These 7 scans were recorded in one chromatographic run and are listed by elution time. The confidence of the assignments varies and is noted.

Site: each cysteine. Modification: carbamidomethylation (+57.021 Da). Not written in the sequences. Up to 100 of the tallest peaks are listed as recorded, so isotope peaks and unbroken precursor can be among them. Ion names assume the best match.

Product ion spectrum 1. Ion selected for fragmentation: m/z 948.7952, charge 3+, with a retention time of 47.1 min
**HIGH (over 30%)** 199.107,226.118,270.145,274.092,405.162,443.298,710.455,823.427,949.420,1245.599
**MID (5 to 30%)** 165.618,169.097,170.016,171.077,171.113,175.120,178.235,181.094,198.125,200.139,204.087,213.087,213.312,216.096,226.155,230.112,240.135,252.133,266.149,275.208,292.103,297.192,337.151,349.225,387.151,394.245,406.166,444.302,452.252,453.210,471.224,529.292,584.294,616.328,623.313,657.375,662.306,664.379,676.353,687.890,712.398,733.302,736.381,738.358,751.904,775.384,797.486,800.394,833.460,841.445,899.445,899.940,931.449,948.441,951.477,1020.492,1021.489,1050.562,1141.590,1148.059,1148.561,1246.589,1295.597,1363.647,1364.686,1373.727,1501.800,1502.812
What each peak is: a2 at 171.11, b2-H2O at 181.09, b2 at 199.11, b3-H2O at 252.13, b3 at 270.15, y4-H2O at 387.15, y4 at 405.16, y4+i at 406.17, b5-H3PO4 at 452.25, int(PQSGT) at 471.22, y12(2+) at 623.31, y6 at 662.31, b13(2+) at 736.38, y7 at 775.38, b14(2+) at 800.39, b8-H3PO4 at 833.46, y17-H2O(2+) at 899.94, b8 at 931.45, y10 at 1020.49, y10+i at 1021.49, b10 at 1141.59, y21(2+) at 1148.06, y21(2+)+i at 1148.56, y12 at 1245.60, y25-NH3(2+) at 1363.65, b13-H3PO4 at 1373.73, b14-H3PO4 at 1501.80, b14-H3PO4+i at 1502.81
Match: TPALS(ph)PQRPLTTQQPQSGTLKEPDSS [good, 90%]
Error: -2.3 ppm
Explained intensity: 35%
Bonds covered: 11 of 25
Protein: Synapsin-2 (Syn2, Q64332)
Observed mass: 2843.364 Da
Termini: one end was not made by the enzyme
Residues whose order the peaks leave open: T1-P2, L4-S5, P6-R8, P9-L10, T11-Q13, P15-Q16, S17-T19, K21-E22, P23-S26

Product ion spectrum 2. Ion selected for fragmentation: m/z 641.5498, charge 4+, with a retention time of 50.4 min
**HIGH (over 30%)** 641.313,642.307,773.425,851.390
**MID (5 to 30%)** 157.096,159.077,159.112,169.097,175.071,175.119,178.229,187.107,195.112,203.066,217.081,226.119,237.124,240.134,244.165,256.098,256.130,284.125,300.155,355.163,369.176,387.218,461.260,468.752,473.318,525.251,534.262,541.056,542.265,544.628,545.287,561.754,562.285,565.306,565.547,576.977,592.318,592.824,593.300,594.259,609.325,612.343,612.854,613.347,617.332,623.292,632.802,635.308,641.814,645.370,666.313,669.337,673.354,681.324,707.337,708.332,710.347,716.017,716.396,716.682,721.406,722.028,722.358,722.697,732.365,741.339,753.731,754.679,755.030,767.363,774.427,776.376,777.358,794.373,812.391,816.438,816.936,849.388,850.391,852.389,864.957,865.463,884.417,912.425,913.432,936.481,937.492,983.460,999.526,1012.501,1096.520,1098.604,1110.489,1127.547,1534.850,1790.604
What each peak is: a2 at 175.07, y1 at 175.12, b2 at 203.07, b3-H2O at 284.13, y8(2+) at 387.22, y9(2+) at 468.75, y4 at 473.32, y12-NH3(2+) at 632.80, y6 at 645.37, y7 at 716.40, y14-H2O(2+) at 732.37, b8-H3PO4 at 741.34, y21(3+) at 754.68, y8 at 773.43, y8+i at 774.43, y15-NH3(2+) at 776.38, y9 at 936.48, y9+i at 937.49
Match: DSVN(deam)GT(ph)LARSSLEDTYGAGDGLKR [tentative, 60%]; or DSVNGTLARSS(ph)LEDTYGAGDGLKR via the M+1 peak [speculative, 10%]; or DSVNGT(ph)LARSSLEDTYGAGDGLKR via the M+1 peak [speculative, 10%]; or DSVNGTLARS(ph)SLEDTYGAGDGLKR via the M+1 peak [speculative, 5%]; or none of these [speculative, 15%]
Protein: IQ motif and SEC7 domain-containing protein 2 (Iqsec2, Q5DU25)
Observed mass: 2562.170 Da

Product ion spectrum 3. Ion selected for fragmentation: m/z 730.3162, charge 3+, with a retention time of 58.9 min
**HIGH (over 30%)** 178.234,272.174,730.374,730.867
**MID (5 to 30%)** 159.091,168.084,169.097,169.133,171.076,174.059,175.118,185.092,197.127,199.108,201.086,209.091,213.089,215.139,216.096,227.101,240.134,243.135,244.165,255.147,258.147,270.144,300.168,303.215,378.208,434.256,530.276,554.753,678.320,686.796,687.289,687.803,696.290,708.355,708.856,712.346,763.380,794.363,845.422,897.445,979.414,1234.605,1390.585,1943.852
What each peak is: imm W at 159.09, a2 at 272.17, b2 at 300.17, y2 at 303.22, y3 at 434.26, y5 at 678.32, y8 at 979.41, y13-H3PO4 at 1390.59, b18-H3PO4 at 1943.85
Match: WLLEGTPSSAS(ph)EGDEDMRK via the M+1 peak [speculative, 35%]; or WLLEGTPS(ph)SASEGDEDMRK via the M+1 peak [speculative, 15%]; or WLLEGTPSS(ph)ASEGDEDMRK via the M+1 peak [speculative, 15%]; or WLLEGT(ph)PSSASEGDEDMRK via the M+1 peak [speculative, 10%]; or none of these [speculative, 25%]
Observed mass: 2187.927 Da (M+1 peak)

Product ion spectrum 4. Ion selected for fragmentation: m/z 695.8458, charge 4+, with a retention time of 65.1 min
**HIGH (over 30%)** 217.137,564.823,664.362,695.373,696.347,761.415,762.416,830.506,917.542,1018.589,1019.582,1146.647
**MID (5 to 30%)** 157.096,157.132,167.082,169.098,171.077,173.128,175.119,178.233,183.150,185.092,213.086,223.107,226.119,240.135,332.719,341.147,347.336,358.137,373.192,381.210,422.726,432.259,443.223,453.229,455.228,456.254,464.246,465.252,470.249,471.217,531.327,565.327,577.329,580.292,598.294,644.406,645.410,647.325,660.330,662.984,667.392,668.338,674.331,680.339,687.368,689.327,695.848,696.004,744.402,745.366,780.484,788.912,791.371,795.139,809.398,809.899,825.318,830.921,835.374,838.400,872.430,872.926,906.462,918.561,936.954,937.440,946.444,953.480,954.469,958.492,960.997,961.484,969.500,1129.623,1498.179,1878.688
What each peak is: y1 at 175.12, y7(2+) at 381.21, y4 at 464.25, y4+i at 465.25, b4-H2O at 470.25, y5 at 577.33, y6 at 664.36, b6 at 745.37, y7 at 761.42, y7+i at 762.42, b14-H3PO4(2+) at 788.91, b13(2+) at 809.40, b13(2+)+i at 809.90
Match: LRSMQELS(ph)TLHIQGSEQPSLTTSR via the M+1 peak [speculative, 35%]; or LRSMQELST(ph)LHIQGSEQPSLTTSR via the M+1 peak [speculative, 25%]; or LRS(ph)MQELSTLHIQGSEQPSLTTSR via the M+1 peak [speculative, 25%]; or none of these [speculative, 15%]
Protein: A-type voltage-gated potassium channel KCND3 (Kcnd3, Q9Z0V1)
Observed mass: 2779.354 Da (M+1 peak)

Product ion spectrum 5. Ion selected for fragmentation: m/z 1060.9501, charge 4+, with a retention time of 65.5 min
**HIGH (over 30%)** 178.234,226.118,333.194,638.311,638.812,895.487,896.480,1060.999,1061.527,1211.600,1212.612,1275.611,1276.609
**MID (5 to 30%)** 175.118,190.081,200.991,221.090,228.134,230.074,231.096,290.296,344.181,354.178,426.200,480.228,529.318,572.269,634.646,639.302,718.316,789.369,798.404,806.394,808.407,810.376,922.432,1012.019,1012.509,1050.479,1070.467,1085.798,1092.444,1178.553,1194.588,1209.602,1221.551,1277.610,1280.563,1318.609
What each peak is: b2 at 221.09, y2 at 333.19, int(TEL) at 344.18, int(QPQ) at 354.18, y3 at 480.23, y10(2+) at 638.31, y10(2+)+i at 638.81, y6 at 808.41, y7 at 922.43, b10-NH3 at 1092.44, y9 at 1178.55, y10 at 1275.61, y10+i at 1276.61, y10+2i at 1277.61
Match: YGTELNQGDMKPPS(ph)YDSDEGNETEVQPQQNSQLM(ox)WK via the M+1 peak [speculative, 15%]; or YGTELNQGDMKPPSYDS(ph)DEGNETEVQPQQNSQLM(ox)WK via the M+1 peak [speculative, 15%]; or YGTELNQGDMKPPSYDSDEGNET(ph)EVQPQQNSQLM(ox)WK via the M+1 peak [speculative, 10%]; or YGT(ph)ELNQGDMKPPSYDSDEGNETEVQPQQNSQLM(ox)WK via the M+1 peak [speculative, 5%]; or none of these [tentative, 55%]
Observed mass: 4239.771 Da (M+1 peak)

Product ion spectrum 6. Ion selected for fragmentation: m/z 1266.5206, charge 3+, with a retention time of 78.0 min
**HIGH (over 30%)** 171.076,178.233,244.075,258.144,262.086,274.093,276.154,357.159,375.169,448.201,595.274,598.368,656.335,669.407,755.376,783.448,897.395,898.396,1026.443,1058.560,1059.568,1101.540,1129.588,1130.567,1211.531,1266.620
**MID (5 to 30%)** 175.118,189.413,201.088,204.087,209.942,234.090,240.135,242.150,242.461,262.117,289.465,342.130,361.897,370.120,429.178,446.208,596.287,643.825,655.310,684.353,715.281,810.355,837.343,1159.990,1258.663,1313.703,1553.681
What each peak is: a2 at 234.09, int(IAG) at 242.15, b2-H2O at 244.08, y2-H2O at 258.14, b2 at 262.09, y2 at 276.15, int(PED) at 342.13, b3-H2O at 357.16, b3 at 375.17, b4 at 446.21, y4 at 448.20, y5 at 595.27, y7 at 810.36, y8 at 897.40, y8+i at 898.40, y10 at 1211.53
Match: CTIAGVAYGHVPEPEDYGCS(ph)PDEWQSSQFGDEK via the M+2 peak [fair, 65%]; or CTIAGVAY(ph)GHVPEPEDYGCSPDEWQSSQFGDEK via the M+2 peak [speculative, 15%]; or CTIAGVAYGHVPEPEDY(ph)GCSPDEWQSSQFGDEK via the M+2 peak [speculative, 5%]
Protein: Phospholipid-transporting ATPase IA (Atp8a1, P70704)
Observed mass: 3796.540 Da (M+2 peak)

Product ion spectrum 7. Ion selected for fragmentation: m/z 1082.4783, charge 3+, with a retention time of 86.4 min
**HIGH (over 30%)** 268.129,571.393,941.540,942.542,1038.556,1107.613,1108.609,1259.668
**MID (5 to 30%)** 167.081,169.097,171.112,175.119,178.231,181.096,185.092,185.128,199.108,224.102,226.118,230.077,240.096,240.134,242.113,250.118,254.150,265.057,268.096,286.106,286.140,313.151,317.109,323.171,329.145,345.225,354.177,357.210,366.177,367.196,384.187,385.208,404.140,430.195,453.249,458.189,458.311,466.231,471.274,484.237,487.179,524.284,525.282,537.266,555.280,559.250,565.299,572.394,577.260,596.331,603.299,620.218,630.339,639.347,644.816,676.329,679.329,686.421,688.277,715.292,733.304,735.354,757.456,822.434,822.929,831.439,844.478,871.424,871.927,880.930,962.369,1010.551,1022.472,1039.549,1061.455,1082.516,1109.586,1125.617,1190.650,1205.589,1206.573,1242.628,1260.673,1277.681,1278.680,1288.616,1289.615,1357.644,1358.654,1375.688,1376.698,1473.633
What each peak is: int(PS-H2O) at 167.08, int(LG) at 171.11, y1 at 175.12, int(PT-H2O) at 181.10, int(PS) at 185.09, int(PT) at 199.11, int(ND) at 230.08, int(PS(ph)) at 265.06, b3-H2O at 286.11, int(IN(deam)G) at 286.14, int(SND) at 317.11, int(N(deam)GGV) at 329.15, y3 at 345.23, int(PSTV) at 385.21, int(SSND) at 404.14, int(SNDI) at 430.20, int(NDIN(deam)) at 458.19, y4 at 458.31, y9(2+) at 471.27, int(PTPST) at 484.24, b5-H2O at 487.18, y5 at 571.39, y5+i at 572.39, y11(2+) at 603.30, b6 at 620.22, y12-H2O(2+) at 644.82, y6 at 686.42, b7-H2O at 715.29, b7 at 733.30, y7 at 757.46, y9 at 941.54, y9+i at 942.54, b10 at 962.37, y11-H3PO4 at 1107.61, y11-H3PO4+i at 1108.61, y11 at 1205.59, y12-H2O at 1288.62, y12-H2O+i at 1289.62, y13 at 1473.63
Match: DTSSNDIN(deam)GGVEPTPSTVS(ph)TPS(ph)PSADLLGLR [good, 85%]; or none of these [speculative, 15%]
Error: +2.1 ppm
Explained intensity: 51%
Bonds covered: 12 of 30
Protein: AP-2 complex subunit alpha-1 (Ap2a1, P17426)
Observed mass: 3244.413 Da
Residues whose order the peaks leave open: D1-D6, N8-G10, V11-V18, S19-T20, P21-S22, P23-S24, G29-L30

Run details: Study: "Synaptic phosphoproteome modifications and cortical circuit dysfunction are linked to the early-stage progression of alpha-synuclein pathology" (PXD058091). The specimen is from Mus musculus. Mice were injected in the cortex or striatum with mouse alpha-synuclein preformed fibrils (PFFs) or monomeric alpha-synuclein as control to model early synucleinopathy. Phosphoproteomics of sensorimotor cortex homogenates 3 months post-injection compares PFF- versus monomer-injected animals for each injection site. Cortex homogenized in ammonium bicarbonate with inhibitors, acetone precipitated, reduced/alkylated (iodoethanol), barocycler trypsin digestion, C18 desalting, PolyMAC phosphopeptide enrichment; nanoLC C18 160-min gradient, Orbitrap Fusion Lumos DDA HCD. The sample: strain: C57; material: sensorimotor cortex homogenate; treatment: alpha-synuclein preformed fibrils; time: 3 months post-injection; extract: phosphopeptide enrichment (PolyMAC). The sample was digested using trypsin. Which instrument and fragmentation? Orbitrap Fusion Lumos and HCD.